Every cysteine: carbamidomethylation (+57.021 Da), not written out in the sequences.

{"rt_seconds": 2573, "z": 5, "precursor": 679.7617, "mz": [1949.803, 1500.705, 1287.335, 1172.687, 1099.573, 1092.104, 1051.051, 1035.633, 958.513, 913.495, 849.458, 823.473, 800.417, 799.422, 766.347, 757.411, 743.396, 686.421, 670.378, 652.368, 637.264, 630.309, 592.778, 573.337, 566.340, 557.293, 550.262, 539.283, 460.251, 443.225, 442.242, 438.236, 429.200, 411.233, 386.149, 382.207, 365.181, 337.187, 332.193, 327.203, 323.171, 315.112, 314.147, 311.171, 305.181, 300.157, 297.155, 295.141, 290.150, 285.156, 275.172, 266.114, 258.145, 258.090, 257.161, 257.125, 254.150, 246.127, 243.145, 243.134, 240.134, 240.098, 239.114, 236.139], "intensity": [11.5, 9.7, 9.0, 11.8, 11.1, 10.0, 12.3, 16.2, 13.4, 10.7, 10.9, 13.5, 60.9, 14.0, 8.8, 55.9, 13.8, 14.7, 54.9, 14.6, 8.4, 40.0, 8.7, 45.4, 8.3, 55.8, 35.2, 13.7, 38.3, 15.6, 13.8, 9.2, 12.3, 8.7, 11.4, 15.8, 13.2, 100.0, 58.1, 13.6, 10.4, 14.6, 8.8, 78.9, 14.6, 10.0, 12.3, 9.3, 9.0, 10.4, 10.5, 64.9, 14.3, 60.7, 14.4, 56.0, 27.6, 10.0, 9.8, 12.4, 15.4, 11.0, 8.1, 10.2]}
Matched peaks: {"y(2) +QK": 275.172, "y(3) +G": 332.193, "y(4) +Q": 460.251, "y(5) +I": 573.337, "y(6) +I": 686.421, "y(7) +H": 823.473, "y(9) +IV": 1035.633, "y(10) +H": 1172.687, "y(14)^2": 799.422, "b(5)": 630.309, "b(6) +L": 743.396, "b(7) +G": 800.417, "b(8) +I": 913.495, "b(10) +EG": 1099.573, "y(2)-H2O": 257.161, "y(2)-NH3": 258.145, "y(4)-H2O": 442.242, "y(4)-NH3": 443.225, "GPV internal": 254.150, "NAA internal": 257.125, "VNA internal": 285.156, "AAF internal": 290.150, "ELG internal": 300.157, "PVN internal": 311.171, "QGQ internal": 314.147, "PVNA internal": 382.207, "EELG internal": 429.200}
Call: [Carbamyl]-SLKEELGIEGPVNAAFVCAGHHIVHIIQGQK
Match confidence: uncertain

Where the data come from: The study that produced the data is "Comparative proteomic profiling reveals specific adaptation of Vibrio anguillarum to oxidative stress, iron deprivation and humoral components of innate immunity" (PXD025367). Sample details: organism: Vibrio anguillarum. The sample was digested using trypsin. The peptide ions were fragmented by HCD; the mass spectrometer was Q Exactive.